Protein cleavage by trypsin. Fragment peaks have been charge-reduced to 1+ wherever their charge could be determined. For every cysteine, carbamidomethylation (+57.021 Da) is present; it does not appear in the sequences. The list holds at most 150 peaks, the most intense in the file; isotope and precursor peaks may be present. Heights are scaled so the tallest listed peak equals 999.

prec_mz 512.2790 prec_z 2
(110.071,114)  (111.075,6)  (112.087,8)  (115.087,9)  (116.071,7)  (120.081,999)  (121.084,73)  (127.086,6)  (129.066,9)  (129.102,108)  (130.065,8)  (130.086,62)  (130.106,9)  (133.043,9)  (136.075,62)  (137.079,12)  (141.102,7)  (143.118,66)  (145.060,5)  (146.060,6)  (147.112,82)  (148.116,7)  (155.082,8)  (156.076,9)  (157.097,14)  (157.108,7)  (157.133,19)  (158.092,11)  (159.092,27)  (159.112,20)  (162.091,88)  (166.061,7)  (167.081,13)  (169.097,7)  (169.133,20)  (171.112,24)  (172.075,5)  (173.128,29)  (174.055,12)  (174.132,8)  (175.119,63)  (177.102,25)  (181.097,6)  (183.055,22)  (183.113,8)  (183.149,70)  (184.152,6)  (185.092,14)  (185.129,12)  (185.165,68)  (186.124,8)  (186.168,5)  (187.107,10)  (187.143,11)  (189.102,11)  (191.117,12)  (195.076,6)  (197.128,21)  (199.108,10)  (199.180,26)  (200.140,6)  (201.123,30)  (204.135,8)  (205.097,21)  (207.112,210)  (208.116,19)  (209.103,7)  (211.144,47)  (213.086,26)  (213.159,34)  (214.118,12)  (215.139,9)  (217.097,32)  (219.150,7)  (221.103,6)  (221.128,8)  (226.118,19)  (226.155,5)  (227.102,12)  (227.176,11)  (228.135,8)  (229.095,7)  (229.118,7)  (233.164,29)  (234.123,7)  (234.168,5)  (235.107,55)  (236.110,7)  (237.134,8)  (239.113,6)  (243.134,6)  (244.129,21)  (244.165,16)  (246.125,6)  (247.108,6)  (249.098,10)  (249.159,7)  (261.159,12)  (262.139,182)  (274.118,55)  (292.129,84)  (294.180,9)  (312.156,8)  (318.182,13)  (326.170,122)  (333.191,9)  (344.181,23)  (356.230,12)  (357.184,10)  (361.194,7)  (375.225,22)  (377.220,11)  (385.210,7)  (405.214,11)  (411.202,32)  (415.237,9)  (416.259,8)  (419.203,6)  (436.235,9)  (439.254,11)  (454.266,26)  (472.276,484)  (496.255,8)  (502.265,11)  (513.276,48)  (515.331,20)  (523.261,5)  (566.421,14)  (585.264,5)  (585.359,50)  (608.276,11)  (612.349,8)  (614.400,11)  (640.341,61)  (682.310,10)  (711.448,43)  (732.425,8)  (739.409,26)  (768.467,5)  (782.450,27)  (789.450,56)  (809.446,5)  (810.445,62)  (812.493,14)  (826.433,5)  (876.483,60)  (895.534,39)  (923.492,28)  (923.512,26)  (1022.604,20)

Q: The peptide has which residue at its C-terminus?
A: Lysine, K.

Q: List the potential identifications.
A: FSGFIPIDK, probability 99%

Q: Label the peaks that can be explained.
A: 120.081 F immonium; 121.084 F immonium M+1; 129.102 y1-H2O; 130.086 y1-NH3; 130.106 y1-H2O M+1; 145.060 internal SG; 147.112 y1; 148.116 y1 M+1; 177.102 internal GF-CO; 183.149 internal IP-CO; 184.152 internal IP-CO M+1; 201.123 internal ID-CO; 205.097 internal GF; 207.112 a2; 208.116 a2 M+1; 211.144 internal IP; 217.097 b2-H2O; 229.118 internal ID; 233.164 internal FI-CO; 234.168 internal FI-CO M+1; 235.107 b2; 236.110 b2 M+1; 244.129 y2-H2O; 261.159 internal FI; 262.139 y2; 274.118 b3-H2O; 292.129 b3; 318.182 internal GFI; 326.170 internal PID; 375.225 y3; 405.214 internal SGFI; 439.254 internal IPID; 454.266 y4-H2O; 472.276 y4; 585.359 y5; 732.425 y6; 789.450 y7; 876.483 y8